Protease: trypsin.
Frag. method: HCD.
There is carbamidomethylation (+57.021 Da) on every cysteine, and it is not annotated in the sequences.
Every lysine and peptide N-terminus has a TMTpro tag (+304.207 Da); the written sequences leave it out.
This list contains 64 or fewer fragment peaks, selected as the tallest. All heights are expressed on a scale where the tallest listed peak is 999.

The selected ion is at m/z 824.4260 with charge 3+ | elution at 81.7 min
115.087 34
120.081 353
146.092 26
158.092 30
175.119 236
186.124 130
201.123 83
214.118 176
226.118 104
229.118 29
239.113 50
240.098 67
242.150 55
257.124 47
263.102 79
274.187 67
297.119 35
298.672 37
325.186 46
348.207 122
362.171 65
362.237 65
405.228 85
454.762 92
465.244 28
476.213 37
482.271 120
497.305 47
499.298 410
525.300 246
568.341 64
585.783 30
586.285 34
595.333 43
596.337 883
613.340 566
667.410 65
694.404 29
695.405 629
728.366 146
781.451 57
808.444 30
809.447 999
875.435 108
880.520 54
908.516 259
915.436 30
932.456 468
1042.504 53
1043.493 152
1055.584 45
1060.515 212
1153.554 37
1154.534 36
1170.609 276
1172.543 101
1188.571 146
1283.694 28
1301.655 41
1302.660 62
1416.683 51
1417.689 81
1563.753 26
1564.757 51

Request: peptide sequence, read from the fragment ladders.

The 3+ precursor at m/z 824.4260 corresponds to a neutral mass of 2470.256 Da.

The y ladder begins at 19.018 (water plus a proton) and is read from the C-terminus:
y1 175.119: +156.101 = R
y2 274.187: +99.068 = V
y4 499.298: +225.111 = a gap (could be P + Q, in either order)
y5 613.340: +114.042 = N
y6 728.366: +115.026 = D
y7 875.435: +147.069 = F
y8 932.456: +57.021 = G
y9 1060.515: +128.059 = Q
y10 1188.571: +128.056 = Q
y11 1301.655: +113.084 = L/I
y12 1416.683: +115.028 = D
y13 1563.753: +147.070 = F
From the end of the y ladder to the whole peptide (MH+): 907.51 = an unread stretch

b series from the N-terminal end, starting value H+ (1.007):
b1 362.237: +361.230 = G with the terminal +304.21
b2 525.300: +163.063 = Y
b3 596.337: +71.037 = A
b4 695.405: +99.068 = V
b5 809.447: +114.042 = N
b6 908.516: +99.069 = V
b7 1055.584: +147.068 = F
b8 1170.609: +115.025 = D
b9 1283.694: +113.085 = L/I

From these steps alone: GYAVNVFDLQQGFDN[225.111]VR. Each L may be isoleucine.

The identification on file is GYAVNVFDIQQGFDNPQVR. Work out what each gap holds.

PQ accounts for the 225.111 gap (calc. 225.111).
The peptide's calculated mass is 2470.257 Da.

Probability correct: 0.99
Matched peaks: b5 = 809.447, b3 = 596.337, b4 = 695.405, y5 = 613.340, y8 = 932.456, y4 = 499.298, F immonium = 120.081, b8 = 1170.609, b6 = 908.516, b2 = 525.300, y1 = 175.119, y9 = 1060.515, int(VN) = 214.118, y9-NH3 = 1043.493, y6 = 728.366, y10 = 1188.571, int(VN-CO) = 186.124, y4-NH3 = 482.271, y7 = 875.435, int(PQ) = 226.118, int(DI-CO) = 201.123, y12 M+1 = 1417.689, int(FD) = 263.102, y2 = 274.187, b1 = 362.237, a4 = 667.410, int(VFD) = 362.171, a3 = 568.341, y11 M+1 = 1302.660, a5 = 781.451, int(IQ) = 242.150, a6 = 880.520, y9-H2O = 1042.504, y12 = 1416.683, a2 = 497.305, int(QQ) = 257.124, int(PQV) = 325.186, b7 = 1055.584, y11 = 1301.655, int(NVFD) = 476.213, y10-H2O²⁺ M+1 = 586.285, y1-NH3 = 158.092, y8-NH3 = 915.436, y10-H2O²⁺ = 585.783, int(DI) = 229.118, b9 = 1283.694, y13 = 1563.753